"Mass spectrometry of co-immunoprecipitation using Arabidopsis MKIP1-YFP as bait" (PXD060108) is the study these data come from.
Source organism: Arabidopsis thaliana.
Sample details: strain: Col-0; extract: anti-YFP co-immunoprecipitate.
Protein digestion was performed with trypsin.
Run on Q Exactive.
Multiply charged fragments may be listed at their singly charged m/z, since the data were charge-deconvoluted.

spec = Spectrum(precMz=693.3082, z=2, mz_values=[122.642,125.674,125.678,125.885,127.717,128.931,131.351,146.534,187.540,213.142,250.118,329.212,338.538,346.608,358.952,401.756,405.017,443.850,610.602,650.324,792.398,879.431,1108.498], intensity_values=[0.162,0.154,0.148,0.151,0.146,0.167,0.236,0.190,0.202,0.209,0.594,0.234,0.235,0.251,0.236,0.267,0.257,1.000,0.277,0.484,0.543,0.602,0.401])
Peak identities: a2+ (250.118), y5+ (650.324), y7+ (792.398), y8+ (879.431), y10+ (1108.498)
Best candidate: NYNDSAAFQAER
How sure: fairly confident
Formula: C58H84N18O22
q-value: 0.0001
Observed mass: 1384.602 Da
Stretches of unproven order: N1-Y2, N3-D4, F8-R12